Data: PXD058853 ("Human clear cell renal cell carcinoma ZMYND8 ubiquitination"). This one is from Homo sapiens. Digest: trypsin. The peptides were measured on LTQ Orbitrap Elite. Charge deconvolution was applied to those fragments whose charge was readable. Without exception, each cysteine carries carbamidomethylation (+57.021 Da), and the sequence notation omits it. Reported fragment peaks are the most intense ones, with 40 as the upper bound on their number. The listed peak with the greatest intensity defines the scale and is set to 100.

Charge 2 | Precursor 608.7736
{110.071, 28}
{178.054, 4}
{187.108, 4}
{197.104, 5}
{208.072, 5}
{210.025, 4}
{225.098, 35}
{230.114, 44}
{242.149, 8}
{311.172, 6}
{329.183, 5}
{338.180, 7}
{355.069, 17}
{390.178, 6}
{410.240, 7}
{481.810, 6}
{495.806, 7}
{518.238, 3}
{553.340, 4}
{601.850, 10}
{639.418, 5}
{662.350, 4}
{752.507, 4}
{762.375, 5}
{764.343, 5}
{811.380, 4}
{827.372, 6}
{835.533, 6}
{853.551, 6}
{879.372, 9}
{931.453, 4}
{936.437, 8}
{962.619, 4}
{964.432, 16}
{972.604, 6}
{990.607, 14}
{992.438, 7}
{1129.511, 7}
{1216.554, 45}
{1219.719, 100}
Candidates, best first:
1. SHIDTCLHAY | very strong
Formula: C52H77N15O17S
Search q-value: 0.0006
Protein match: Protein TASOR (TASOR, Q9UK61)
Position in protein: 596-605
Residues the ladder does not order: T5-L7
Explained peaks:
110.07: imm. H
197.10: a2
225.10: b2
338.18: b3
390.18: y3
518.24: b9++
764.34: y6
827.37: b7
879.37: y7
936.44: a8
964.43: b8
1129.51: y9